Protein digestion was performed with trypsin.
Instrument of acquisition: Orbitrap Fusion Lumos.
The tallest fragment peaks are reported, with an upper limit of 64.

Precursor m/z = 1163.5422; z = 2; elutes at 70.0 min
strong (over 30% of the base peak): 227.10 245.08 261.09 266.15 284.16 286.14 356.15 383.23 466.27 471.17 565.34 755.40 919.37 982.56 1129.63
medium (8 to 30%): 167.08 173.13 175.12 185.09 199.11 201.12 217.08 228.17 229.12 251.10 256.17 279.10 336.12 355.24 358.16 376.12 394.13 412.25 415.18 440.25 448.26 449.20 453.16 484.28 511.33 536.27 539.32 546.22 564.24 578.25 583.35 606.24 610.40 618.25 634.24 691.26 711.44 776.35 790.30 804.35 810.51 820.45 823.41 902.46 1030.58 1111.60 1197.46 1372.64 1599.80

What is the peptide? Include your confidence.
VKPSVVTVGDFPEEDYGLDEM
Confidence: 0.99

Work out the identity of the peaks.
228.17 b2; 261.09 y2-H2O; 266.15 internal PSV-H2O; 279.10 y2; 284.16 internal PSV; 286.14 internal GLD; 336.12 internal DYG; 356.15 internal PEE; 358.16 internal LDE; 376.12 y3-H2O; 383.23 internal PSVV; 394.13 y3; 412.25 b4; 415.18 internal GLDE; 449.20 internal DYGL; 471.17 internal PEED; 484.28 internal PSVVT; 511.33 b5; 546.22 y5-H2O; 564.24 y5; 583.35 internal PSVVTV; 610.40 b6; 634.24 internal PEEDY; 691.26 internal PEEDYG; 711.44 b7; 810.51 b8; 982.56 b10; 1111.60 b11-H2O; 1129.63 b11; 1197.46 y10; 1599.80 b15

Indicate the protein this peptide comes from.
Tubulin-folding cofactor B (TBCB, A0A6J2EXG6), residues 224 to 244.

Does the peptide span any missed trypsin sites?
The peptide contains none.